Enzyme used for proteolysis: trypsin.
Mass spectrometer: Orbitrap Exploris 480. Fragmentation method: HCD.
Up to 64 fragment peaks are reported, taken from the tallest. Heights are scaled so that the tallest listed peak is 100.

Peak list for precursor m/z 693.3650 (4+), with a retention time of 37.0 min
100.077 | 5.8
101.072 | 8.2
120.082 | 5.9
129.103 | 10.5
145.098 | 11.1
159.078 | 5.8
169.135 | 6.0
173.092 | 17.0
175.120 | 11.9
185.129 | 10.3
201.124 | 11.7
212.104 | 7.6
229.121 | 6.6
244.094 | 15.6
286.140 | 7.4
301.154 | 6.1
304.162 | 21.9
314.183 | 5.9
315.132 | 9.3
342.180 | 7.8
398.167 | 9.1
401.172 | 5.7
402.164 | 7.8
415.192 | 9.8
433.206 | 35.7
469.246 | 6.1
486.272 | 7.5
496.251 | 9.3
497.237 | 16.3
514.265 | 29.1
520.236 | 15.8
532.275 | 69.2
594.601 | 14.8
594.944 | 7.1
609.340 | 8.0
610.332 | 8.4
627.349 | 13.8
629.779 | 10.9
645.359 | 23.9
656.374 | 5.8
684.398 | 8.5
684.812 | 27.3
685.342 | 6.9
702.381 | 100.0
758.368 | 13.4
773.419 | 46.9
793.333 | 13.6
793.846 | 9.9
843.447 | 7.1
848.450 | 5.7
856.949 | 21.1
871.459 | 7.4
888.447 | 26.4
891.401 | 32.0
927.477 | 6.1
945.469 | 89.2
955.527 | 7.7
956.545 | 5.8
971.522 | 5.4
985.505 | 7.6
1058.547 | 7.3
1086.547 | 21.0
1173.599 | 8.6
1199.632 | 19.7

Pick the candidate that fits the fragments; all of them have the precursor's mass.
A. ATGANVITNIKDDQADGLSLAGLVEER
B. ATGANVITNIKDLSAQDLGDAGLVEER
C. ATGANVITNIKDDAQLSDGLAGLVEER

B
b and y ions with a match: 13 for A, 18 for B and 15 for C.

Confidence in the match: 0.99
Interpreted peaks:
ion	m/z
y1	175.120
y2	304.162
y3	433.206
y4	532.275
y5	645.359
y6	702.381
y7	773.419
y8	888.447
y9	945.469
y10	1058.547
b2	173.092
b4	301.154
b5	415.192
b6	514.265
b7	627.349
b10	955.527
b13²⁺	656.374
b17²⁺	856.949
b3-H2O	212.104
b5-NH3	398.167
b6-H2O	496.251
b6-NH3	497.237
b7-H2O	609.340
a2	145.098
a6	486.272
int TG	159.078
int LS	201.124
int DL	229.121
int QD	244.094
int DLG	286.140
int AQD	315.132
int GANV	342.180
int DLGD	401.172
int SAQD	402.164
immonium Q	101.072